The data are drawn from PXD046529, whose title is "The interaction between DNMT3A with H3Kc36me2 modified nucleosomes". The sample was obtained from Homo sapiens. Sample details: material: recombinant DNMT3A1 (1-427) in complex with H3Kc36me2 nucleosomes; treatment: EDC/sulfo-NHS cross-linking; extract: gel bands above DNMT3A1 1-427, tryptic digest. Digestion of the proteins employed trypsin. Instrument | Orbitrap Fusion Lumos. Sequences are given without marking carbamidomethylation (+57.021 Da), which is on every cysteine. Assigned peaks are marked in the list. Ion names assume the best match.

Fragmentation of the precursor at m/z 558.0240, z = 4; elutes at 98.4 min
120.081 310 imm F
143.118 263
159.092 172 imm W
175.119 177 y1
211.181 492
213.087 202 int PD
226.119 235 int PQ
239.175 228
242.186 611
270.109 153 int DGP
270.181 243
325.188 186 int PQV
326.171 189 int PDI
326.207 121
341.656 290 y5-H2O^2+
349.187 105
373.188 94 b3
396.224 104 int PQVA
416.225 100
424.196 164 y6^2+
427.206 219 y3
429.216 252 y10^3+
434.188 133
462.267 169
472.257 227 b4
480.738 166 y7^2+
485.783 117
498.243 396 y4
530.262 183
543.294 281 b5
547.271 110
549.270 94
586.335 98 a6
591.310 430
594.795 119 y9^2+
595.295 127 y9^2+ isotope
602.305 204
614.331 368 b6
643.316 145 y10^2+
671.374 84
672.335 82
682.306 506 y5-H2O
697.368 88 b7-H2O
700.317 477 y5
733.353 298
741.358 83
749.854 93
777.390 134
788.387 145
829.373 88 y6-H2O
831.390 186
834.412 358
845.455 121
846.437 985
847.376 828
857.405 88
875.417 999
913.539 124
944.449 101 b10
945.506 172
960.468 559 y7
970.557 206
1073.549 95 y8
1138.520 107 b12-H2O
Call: FPQVAATGDGPDIIFW(ox)AHDR
ID confidence: fairly confident
Monoisotopic mass: 2228.0651 Da; Mass error: +0.8 ppm; Bonds covered: 13 of 19; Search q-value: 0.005; Protein match: Maltose/maltodextrin-binding periplasmic protein (malE, P0AEX9); Species: Escherichia coli